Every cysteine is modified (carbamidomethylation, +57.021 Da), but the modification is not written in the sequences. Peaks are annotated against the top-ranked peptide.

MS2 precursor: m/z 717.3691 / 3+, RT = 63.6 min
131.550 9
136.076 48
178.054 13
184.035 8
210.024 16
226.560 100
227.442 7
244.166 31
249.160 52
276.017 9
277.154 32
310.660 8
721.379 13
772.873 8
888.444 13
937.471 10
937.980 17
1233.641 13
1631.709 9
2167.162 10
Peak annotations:
* 136.08 = immonium Y
* 244.17 = y2
* 249.16 = a2
* 277.15 = b2
* 721.38 = y7
* 937.47 = y18^2
* 937.98 = y18^2 iso1
* 1233.64 = y12
Best match: IYVFAADHGVVEQGVSAYPK (0.60)
Neutral mass: 2149.085 Da

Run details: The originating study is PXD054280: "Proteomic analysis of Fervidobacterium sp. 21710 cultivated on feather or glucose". Experimental condition: organism: Fervidobacterium sp; strain: DSM 21710; genome: CP126500. The protease here was trypsin. The instrument was Orbitrap Exploris 480.